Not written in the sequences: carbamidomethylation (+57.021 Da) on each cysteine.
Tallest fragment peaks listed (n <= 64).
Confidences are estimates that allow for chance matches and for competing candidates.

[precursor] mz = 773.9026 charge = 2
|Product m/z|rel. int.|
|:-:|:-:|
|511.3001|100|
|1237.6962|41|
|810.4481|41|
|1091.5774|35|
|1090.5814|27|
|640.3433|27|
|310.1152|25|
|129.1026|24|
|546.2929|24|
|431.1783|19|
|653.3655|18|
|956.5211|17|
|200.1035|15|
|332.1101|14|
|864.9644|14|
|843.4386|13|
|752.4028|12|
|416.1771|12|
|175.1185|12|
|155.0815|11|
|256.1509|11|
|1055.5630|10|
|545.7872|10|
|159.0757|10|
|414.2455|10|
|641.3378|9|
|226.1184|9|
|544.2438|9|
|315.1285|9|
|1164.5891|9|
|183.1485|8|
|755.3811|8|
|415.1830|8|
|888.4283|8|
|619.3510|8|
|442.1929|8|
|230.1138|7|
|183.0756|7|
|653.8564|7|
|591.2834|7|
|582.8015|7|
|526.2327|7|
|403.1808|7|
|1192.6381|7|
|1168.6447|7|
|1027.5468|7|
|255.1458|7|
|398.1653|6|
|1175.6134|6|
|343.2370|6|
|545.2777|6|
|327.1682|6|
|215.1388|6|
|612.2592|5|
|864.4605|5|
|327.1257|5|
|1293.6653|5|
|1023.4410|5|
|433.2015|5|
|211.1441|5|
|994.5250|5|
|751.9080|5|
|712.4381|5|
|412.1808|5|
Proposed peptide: DGHPLAIGEQPGSLR
Conf.: good, 90%
Chemical formula: C66H107N21O22; Calculated mass: 1545.7900 Da; Error: +0.4 ppm; Matched intensity: 34%; Bond coverage: 5 of 14; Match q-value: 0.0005; Precursor neutral mass: 1545.791 Da; Order not shown by the fragments: D1-H3, P4-L5, G8-L14
Matched peaks:
m/z 511.30: y5-H2O
m/z 1237.70: y12
m/z 640.34: y6-NH3
m/z 310.12: b3
m/z 956.52: y9
m/z 843.44: y8
m/z 175.12: y1
m/z 414.25: y4-H2O
m/z 315.13: int. GEQ
m/z 619.35: y12^2
m/z 591.28: b6
m/z 1027.55: y10
m/z 412.18: int. GEQP

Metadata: The protein sample was treated with trypsin for digestion. Acquisition details: instrument LTQ Orbitrap Elite, fragmentation HCD.